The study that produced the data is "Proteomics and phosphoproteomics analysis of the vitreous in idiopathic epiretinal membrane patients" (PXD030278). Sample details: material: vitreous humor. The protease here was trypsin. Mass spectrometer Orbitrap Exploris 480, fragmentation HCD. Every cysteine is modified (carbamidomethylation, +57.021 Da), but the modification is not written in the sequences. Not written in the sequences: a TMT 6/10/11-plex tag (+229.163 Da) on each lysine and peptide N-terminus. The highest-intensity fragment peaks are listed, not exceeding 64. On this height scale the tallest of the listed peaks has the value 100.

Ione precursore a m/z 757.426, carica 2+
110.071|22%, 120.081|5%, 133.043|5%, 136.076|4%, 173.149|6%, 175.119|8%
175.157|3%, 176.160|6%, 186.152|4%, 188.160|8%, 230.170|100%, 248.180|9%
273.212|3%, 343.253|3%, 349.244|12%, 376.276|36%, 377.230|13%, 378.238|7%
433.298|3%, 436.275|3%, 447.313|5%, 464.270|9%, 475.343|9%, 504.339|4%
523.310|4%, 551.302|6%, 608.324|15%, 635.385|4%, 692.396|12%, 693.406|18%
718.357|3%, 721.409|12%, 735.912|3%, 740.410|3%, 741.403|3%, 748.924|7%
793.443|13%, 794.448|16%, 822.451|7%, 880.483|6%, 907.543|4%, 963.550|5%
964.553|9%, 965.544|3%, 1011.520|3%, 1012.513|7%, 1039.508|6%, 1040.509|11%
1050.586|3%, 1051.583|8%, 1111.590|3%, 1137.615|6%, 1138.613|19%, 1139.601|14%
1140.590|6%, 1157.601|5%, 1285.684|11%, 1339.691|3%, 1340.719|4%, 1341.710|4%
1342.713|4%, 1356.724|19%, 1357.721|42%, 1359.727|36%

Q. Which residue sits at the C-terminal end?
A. Residue: lysine (K).

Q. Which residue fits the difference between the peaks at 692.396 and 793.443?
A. The gap equals 101.047 and corresponds to threonine (T), which has a residue mass of 101.048.

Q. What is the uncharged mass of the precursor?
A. A neutral mass of 1512.837 Da follows from (m/z − 1.00728) × 2.

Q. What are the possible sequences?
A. FSSGITGCVK - 0.99

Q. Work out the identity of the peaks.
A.
| m/z | ion |
|---|---|
| 120.081 | immonium F |
| 133.043 | immonium C(cam) |
| 230.170 | cleaved tag |
| 349.244 | a1 |
| 376.276 | y1 |
| 436.275 | a2 |
| 464.270 | b2 |
| 475.343 | y2 |
| 523.310 | a3 |
| 551.302 | b3 |
| 608.324 | b4 |
| 692.396 | y4 |
| 721.409 | b5 |
| 793.443 | y5 |
| 822.451 | b6 |
| 963.550 | y7 |
| 1011.520 | a8 |
| 1039.508 | b8 |
| 1050.586 | y8 |
| 1137.615 | y9 |

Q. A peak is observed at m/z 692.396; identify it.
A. The peak at m/z 692.396 is the ion y4, which here means the last 4 residues (GCVK), charge 1+.

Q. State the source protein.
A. Basement membrane-specific heparan sulfate proteoglycan core protein (HSPG2, P98160), residues 4348 to 4357.